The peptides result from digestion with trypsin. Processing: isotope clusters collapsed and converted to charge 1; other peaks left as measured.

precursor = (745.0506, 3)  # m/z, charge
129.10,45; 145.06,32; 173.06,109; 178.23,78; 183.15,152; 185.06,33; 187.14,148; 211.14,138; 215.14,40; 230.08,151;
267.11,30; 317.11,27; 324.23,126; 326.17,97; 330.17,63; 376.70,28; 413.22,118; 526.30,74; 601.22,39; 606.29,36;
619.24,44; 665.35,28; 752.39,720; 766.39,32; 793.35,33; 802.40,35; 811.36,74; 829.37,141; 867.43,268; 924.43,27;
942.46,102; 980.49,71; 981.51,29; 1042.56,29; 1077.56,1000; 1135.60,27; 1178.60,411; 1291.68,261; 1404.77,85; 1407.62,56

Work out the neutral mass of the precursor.
Using (m/z − 1.00728) × 3, the mass is 2232.130 Da.

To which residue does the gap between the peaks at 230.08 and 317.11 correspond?
The peaks are 87.03 apart, matching serine (S) with residue mass 87.03.

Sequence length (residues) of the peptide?
Peptide length = 22 residues.

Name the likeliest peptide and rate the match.
1. DGGSGGSTPIIITPIDPEIHEK (confident, 99%)

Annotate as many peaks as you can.
1077.56: y9, 752.39: y6, 1178.60: y10, 867.43: y7, 1291.68: y11, 183.15: internal-PI-CO, 230.08: b3, 187.14: internal-IT-CO, 829.37: b10, 211.14: internal-PI, 324.23: internal-PII, 413.22: y3, 173.06: b2, 942.46: b11, 326.17: internal-PID, 1404.77: y12, 811.36: b10-H2O, 526.30: y4, 980.49: y8, 129.10: y1-H2O, 619.24: b8, 215.14: internal-IT, 601.22: b8-H2O, 606.29: internal-PEIHE, 145.06: a2, 267.11: internal-HE, 665.35: internal-PIDPEI, 376.70: y6++, 924.43: b11-H2O, 317.11: b4